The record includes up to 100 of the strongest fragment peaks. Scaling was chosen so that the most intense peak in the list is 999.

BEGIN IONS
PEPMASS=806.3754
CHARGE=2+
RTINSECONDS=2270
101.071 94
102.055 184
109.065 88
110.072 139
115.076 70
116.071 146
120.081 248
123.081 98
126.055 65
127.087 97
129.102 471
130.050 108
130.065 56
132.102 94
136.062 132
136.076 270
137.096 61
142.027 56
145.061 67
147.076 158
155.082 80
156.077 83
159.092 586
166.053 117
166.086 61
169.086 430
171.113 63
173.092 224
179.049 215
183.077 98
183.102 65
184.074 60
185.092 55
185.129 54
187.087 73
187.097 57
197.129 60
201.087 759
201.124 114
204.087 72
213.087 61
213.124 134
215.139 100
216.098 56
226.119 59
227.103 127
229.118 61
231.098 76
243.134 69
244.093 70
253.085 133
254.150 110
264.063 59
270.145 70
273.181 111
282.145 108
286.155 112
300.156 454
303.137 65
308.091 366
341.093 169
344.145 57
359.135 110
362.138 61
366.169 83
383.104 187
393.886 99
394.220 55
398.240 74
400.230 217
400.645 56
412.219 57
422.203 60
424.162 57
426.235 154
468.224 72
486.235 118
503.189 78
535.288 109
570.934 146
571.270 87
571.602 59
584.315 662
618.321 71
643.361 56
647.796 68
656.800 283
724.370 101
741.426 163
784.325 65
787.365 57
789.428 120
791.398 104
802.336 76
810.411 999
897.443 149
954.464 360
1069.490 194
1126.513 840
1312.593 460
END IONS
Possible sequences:
1) EAVWGDGSPEPSPRE-[-0.9840] (near certain, 99%)
Modified residues: amidation on the C-terminus
Chemical formula: C69H102N20O25
Theoretical neutral mass: 1610.7325 Da
Precursor mass error: +2.3 ppm
Share of listed intensity explained: 50%
Protein: Pro-opiomelanocortin (Pomc, P01193)
Residues: 106-120
Observed mass: 1610.736 Da
Order not shown by the fragments: E1-A2, P9-E10, P11-S12, P13-R14
Peak identities: 147.076 y1; 400.230 y3; 584.315 y5; 810.411 y7; 897.443 y8; 954.464 y9; 1069.490 y10; 1126.513 y11; 1312.593 y12; 656.800 y12(2+); 201.087 b2; 300.156 b3; 486.235 b4; 802.336 b8; 647.796 y12-18(2+); 183.077 b2-18; 282.145 b3-18; 468.224 b4-18; 784.325 b8-18; 102.055 a1; 173.092 a2; 145.061 internal GS; 171.113 internal AV; 185.092 internal SP; 227.103 internal PE; 286.155 internal VW; 359.135 internal WGD; 159.092 W immonium

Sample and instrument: The analysed material came from Mus musculus. The sample: material: brain; strain: C57BL/KS; genotype: Lepr db/+; health: lean control; time: age 15 weeks. No digest: the peptides were measured without adding a protease. Which fragmentation method? HCD.